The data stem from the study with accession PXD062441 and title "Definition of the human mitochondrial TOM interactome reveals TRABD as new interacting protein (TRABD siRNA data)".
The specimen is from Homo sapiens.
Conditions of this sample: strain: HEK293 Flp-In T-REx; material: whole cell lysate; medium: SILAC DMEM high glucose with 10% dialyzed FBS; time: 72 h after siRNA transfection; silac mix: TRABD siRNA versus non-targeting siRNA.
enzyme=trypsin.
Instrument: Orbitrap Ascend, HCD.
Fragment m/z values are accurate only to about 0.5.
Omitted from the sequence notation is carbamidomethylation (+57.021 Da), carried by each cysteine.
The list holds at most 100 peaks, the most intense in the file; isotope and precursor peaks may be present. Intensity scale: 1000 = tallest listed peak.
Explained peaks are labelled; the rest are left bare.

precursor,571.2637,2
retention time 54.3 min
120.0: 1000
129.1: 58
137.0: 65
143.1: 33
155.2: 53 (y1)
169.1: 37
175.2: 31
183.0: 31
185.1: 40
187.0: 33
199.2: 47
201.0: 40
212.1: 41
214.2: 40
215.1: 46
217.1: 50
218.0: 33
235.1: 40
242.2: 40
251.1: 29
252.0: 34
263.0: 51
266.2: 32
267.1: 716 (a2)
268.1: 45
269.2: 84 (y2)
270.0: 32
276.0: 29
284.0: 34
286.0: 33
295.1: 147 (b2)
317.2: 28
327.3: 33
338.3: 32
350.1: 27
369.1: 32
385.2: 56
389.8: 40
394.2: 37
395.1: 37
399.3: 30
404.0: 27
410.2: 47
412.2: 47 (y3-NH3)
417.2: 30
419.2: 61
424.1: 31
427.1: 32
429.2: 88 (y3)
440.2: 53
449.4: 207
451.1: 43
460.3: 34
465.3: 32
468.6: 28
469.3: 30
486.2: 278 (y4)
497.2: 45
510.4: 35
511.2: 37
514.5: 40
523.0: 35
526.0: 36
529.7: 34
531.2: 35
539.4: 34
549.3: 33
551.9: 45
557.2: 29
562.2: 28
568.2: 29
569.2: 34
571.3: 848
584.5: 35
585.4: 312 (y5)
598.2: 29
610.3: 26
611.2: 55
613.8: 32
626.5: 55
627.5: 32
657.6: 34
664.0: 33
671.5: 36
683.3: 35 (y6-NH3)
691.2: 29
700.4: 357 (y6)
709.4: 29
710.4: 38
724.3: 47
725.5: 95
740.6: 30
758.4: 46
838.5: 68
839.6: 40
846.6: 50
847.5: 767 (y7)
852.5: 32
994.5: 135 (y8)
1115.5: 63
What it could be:
- FFFDVGCNK[+8.0142] [very high, 99%]
Modified residues: a heavy SILAC label on K9
Chemical formula: C47[13C]6H72N10[15N]2O14S
Theoretical neutral mass: 1140.5154 Da
Error: -2.2 ppm
Backbone bonds with an ion: 8 of 8
From protein: Transcriptional regulator protein Pur-beta (PURB, Q96QR8)
Residues whose order the peaks leave open: none